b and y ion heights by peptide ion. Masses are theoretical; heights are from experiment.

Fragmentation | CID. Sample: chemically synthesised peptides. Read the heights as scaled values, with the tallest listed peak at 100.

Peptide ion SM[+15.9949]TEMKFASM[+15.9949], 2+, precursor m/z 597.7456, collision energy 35
[235.075, 38] [b2]
[253.085, 45] [y2]
[324.122, 7] [y3]
[336.122, 14] [b3]
[465.165, 21] [b4]
[471.191, 31] [y4]
[515.223, 7] [b9^2]
[554.230, 7] [y9^2]
[724.300, 10] [b6]
[730.326, 55] [y6]
[859.369, 28] [y7]
[871.369, 14] [b7]
[942.406, 86] [b8]
[960.417, 100] [y8]
[1029.438, 45] [b9]

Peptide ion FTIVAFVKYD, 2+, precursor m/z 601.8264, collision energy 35
[249.123, 11] [b2]
[297.108, 55] [y2]
[362.207, 12] [b3]
[371.692, 4] [y6^2]
[425.203, 51] [y3]
[453.776, 10] [b8^2]
[461.276, 34] [b4]
[477.768, 14] [y8^2]
[524.271, 44] [y4]
[528.292, 9] [y9^2]
[532.313, 33] [b5]
[535.308, 25] [b9^2]
[671.340, 97] [y5]
[679.381, 25] [b6]
[742.377, 100] [y6]
[778.450, 66] [b7]
[841.445, 61] [y7]
[906.545, 67] [b8]
[954.529, 33] [y8]
[1055.577, 2] [y9]
[1069.608, 24] [b9]

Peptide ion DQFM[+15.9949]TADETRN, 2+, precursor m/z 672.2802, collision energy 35
[244.093, 9] [b2]
[289.162, 12] [y2]
[390.210, 8] [y3]
[519.252, 15] [y4]
[538.197, 10] [b4]
[550.737, 37] [y9^2]
[606.253, 100] [b10^2]
[614.767, 21] [y10^2]
[634.279, 45] [y5]
[639.244, 19] [b5]
[705.316, 17] [y6]
[710.281, 22] [b6]
[806.364, 32] [y7]
[825.308, 7] [b7]
[953.399, 17] [y8]
[954.351, 13] [b8]
[1055.399, 8] [b9]
[1100.468, 15] [y9]
[1211.500, 3] [b10]

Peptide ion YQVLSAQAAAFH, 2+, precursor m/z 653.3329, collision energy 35
[292.129, 65] [b2]
[303.145, 5] [y2]
[374.182, 29] [y3]
[391.198, 43] [b3]
[445.219, 15] [y4]
[504.282, 20] [b4]
[507.772, 1] [y10^2]
[516.257, 19] [y5]
[571.801, 5] [y11^2]
[591.314, 11] [b5]
[644.315, 43] [y6]
[662.351, 3] [b6]
[715.352, 35] [y7]
[790.409, 8] [b7]
[802.384, 81] [y8]
[861.446, 7] [b8]
[915.468, 92] [y9]
[932.484, 25] [b9]
[1003.521, 5] [b10]
[1014.537, 100] [y10]
[1150.589, 5] [b11]

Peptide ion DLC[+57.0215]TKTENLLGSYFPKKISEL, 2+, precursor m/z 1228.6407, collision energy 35
[389.149, 2] [b3]
[490.197, 4] [b4]
[589.356, 9] [y5]
[606.337, 1] [y10^2]
[618.292, 4] [b5]
[623.311, 1] [b11^2]
[666.827, 1] [b12^2]
[717.451, 6] [y6]
[719.339, 5] [b6]
[748.359, 2] [b13^2]
[804.953, 3] [y14^2]
[814.503, 44] [y7]
[821.893, 1] [b14^2]
[848.382, 7] [b7]
[869.475, 2] [y15^2]
[870.419, 3] [b15^2]
[919.999, 3] [y16^2]
[934.467, 3] [b16^2]
[961.572, 20] [y8]
[962.425, 11] [b8]
[984.046, 7] [y17^2]
[998.514, 26] [b17^2]
[1034.570, 13] [y18^2]
[1055.056, 42] [b18^2]
[1075.509, 7] [b9]
[1098.572, 27] [b19^2]
[1114.585, 28] [y19^2]
[1124.635, 12] [y9]
[1163.093, 82] [b20^2]
[1171.127, 100] [y20^2]
[1188.593, 20] [b10]
[1211.667, 25] [y10]
[1245.614, 2] [b11]
[1268.688, 33] [y11]
[1332.646, 5] [b12]
[1381.773, 23] [y12]
[1494.857, 9] [y13]
[1495.710, 12] [b13]
[1608.900, 18] [y14]
[1642.778, 18] [b14]
[1737.942, 9] [y15]
[1739.831, 1] [b15]
[1838.990, 17] [y16]
[1867.926, 7] [b16]
[1967.085, 3] [y17]

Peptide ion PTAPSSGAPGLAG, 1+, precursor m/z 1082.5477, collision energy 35
[414.235, 26] [y5]
[454.230, 5] [b5]
[485.272, 8] [y6]
[541.262, 3] [b6]
[598.283, 7] [b7]
[629.325, 4] [y8]
[669.320, 64] [b8]
[766.373, 3] [b9]
[813.410, 100] [y10]
[823.394, 5] [b10]
[884.447, 36] [y11]
[936.479, 57] [b11]
[985.495, 1] [y12]
[1007.516, 96] [b12]

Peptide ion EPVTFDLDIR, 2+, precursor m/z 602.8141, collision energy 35
[175.119, 3] [y1]
[288.203, 23] [y2]
[316.174, 2] [y5^2]
[403.230, 27] [y3]
[427.219, 1] [b4]
[440.232, 7] [y7^2]
[489.766, 21] [y8^2]
[516.314, 18] [y4]
[538.293, 61] [y9^2]
[574.287, 13] [b5]
[631.341, 100] [y5]
[689.314, 1] [b6]
[778.409, 47] [y6]
[879.457, 38] [y7]
[917.425, 12] [b8]
[978.525, 4] [y8]

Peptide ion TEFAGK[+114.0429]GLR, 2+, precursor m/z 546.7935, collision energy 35
[175.119, 13] [y1]
[231.098, 32] [b2]
[288.203, 6] [y2]
[322.696, 2] [y5^2]
[345.224, 31] [y3]
[358.214, 4] [y6^2]
[374.685, 8] [b6^2]
[378.166, 20] [b3]
[403.196, 3] [b7^2]
[431.748, 100] [y7^2]
[449.203, 11] [b4]
[459.738, 3] [b8^2]
[496.270, 6] [y8^2]
[506.225, 4] [b5]
[587.362, 9] [y4]
[644.384, 54] [y5]
[715.421, 40] [y6]
[748.362, 17] [b6]
[805.384, 4] [b7]
[862.489, 67] [y7]
[918.468, 10] [b8]

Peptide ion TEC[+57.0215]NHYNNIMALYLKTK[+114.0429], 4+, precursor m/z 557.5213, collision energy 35
[231.098, 8] [b2]
[245.653, 1] [y3^2]
[261.156, 5] [y1]
[293.848, 6] [y6^3]
[302.195, 5] [y4^2]
[317.527, 1] [y7^3]
[321.619, 2] [b5^2]
[361.207, 2] [y8^3]
[362.203, 12] [y2]
[383.727, 26] [y5^2]
[391.128, 2] [b3]
[398.902, 1] [y9^3]
[403.150, 2] [b6^2]
[436.916, 2] [y10^3]
[440.269, 13] [y6^2]
[460.172, 37] [b7^2]
[475.787, 10] [y7^2]
[490.298, 44] [y3]
[505.171, 3] [b4]
[517.193, 14] [b8^2]
[529.285, 100] [y12^3]
[541.307, 38] [y8^2]
[573.735, 29] [b9^2]
[574.971, 6] [y13^3]
[597.849, 5] [y9^2]
[603.382, 65] [y4]
[612.986, 3] [y14^3]
[622.627, 7] [b15^3]
[639.255, 17] [b10^2]
[642.230, 4] [b5]
[654.871, 5] [y10^2]
[656.310, 6] [b16^3]
[666.329, 84] [y15^3]
[674.774, 48] [b11^2]
[709.343, 14] [y16^3]
[711.892, 3] [y11^2]
[731.316, 30] [b12^2]
[766.446, 55] [y5]
[793.424, 2] [y12^2]
[805.293, 4] [b6]
[812.848, 19] [b13^2]
[861.953, 1] [y13^2]
[869.390, 4] [b14^2]
[879.530, 8] [y6]
[919.336, 6] [b7]
[950.567, 7] [y7]
[1033.379, 2] [b8]
[1081.607, 1] [y8]
[1146.463, 1] [b9]

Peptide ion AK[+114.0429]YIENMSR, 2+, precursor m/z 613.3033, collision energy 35
[262.151, 6] [y2]
[295.668, 1] [b4^2]
[314.182, 19] [b2]
[393.191, 7] [y3]
[477.246, 25] [b3]
[507.234, 21] [y4]
[577.785, 14] [y8^2]
[590.330, 19] [b4]
[636.277, 34] [y5]
[719.372, 9] [b5]
[749.361, 39] [y6]
[833.415, 2] [b6]
[912.424, 100] [y7]
[964.456, 5] [b7]
[1051.488, 2] [b8]